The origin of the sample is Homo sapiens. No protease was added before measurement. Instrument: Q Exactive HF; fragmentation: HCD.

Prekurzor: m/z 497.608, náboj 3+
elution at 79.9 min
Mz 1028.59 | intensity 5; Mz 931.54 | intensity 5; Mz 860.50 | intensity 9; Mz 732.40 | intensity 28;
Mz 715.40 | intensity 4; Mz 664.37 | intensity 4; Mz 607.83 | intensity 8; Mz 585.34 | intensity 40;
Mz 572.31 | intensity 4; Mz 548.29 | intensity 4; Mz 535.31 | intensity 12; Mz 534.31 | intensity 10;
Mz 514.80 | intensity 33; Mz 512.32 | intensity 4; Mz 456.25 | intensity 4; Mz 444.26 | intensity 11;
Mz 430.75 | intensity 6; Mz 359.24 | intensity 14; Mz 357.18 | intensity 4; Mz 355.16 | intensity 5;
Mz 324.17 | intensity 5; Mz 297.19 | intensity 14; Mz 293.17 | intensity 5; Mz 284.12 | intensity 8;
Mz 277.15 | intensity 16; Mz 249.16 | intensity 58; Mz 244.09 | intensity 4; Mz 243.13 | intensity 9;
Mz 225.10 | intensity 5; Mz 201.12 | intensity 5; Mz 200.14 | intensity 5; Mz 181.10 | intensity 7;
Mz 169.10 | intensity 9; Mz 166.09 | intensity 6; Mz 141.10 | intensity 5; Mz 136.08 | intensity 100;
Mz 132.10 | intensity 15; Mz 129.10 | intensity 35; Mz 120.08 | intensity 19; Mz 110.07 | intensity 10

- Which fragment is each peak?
  132.10 -> y1 +L, 359.24 -> y3 +AR, 585.34 -> y5 +PE, 293.17 -> y5^2, 732.40 -> y6 +F, 860.50 -> y7 +K, 430.75 -> y7^2, 931.54 -> y8 +A, 1028.59 -> y9 +P, 514.80 -> y9^2, 572.31 -> y10^2 +D, 607.83 -> y11^2 +A, 664.37 -> y12^2 +L, 277.15 -> b2 +YL, 249.16 -> a2, 141.10 -> int PA-CO, 169.10 -> int PA, 200.14 -> int AK, 284.12 -> int ADP, 297.19 -> int PAK, 355.16 -> int ADPA, 444.26 -> int PAKF, 120.08 -> immonium F, 136.08 -> immonium Y

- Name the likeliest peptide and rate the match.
  YLADPAKFPEARL
Probability: 99%